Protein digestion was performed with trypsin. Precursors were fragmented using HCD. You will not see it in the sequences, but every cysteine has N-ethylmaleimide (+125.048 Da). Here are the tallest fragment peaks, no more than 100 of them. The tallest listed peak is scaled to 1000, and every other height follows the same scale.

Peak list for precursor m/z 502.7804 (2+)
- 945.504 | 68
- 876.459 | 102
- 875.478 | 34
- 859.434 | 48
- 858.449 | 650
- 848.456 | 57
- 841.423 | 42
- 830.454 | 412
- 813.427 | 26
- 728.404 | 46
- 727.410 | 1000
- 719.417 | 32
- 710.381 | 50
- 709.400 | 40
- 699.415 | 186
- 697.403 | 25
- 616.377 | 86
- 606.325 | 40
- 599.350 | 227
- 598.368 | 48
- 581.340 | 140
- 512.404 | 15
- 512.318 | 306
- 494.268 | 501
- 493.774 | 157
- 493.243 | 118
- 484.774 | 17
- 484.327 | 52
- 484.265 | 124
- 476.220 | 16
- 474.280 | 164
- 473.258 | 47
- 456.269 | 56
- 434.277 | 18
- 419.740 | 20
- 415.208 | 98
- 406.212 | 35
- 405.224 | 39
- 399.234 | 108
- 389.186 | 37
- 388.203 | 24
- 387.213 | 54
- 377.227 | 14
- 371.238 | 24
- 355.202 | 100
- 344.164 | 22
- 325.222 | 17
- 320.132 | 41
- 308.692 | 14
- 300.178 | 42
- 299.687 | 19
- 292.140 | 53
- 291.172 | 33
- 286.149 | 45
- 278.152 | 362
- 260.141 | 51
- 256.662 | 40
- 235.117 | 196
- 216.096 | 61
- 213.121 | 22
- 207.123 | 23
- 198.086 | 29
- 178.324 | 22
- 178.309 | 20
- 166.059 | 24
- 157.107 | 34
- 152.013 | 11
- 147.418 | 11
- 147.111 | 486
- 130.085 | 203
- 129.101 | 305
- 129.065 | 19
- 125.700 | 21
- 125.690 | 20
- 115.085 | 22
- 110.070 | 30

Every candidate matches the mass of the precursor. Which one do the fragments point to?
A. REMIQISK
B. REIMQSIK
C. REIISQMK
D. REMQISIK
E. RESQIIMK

The peptide is REIISQMK (C).

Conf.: high
Assigned peaks:
727.410: b6
858.449: b7
494.268: precursor-NH3++
147.111: y1
830.454: y7-H2O
278.152: y2
512.318: b4
129.101: y1-H2O
599.350: b5
130.085: y1-NH3
699.415: a6
493.774: precursor-H2O++
581.340: b5-H2O
493.243: y4
399.234: b3
355.202: b6-H2O++
216.096: SQ internal
848.456: y7
484.327: a4
260.141: y2-H2O
710.381: b6-NH3
286.149: b2
300.178: b5++
841.423: b7-NH3
606.325: y5
256.662: b4++
709.400: b6-H2O
389.186: y3-NH3
406.212: y3
291.172: b5-H2O++
719.417: y6
198.086: SQ-H2O internal
371.238: a3
388.203: y3-H2O
476.220: y4-NH3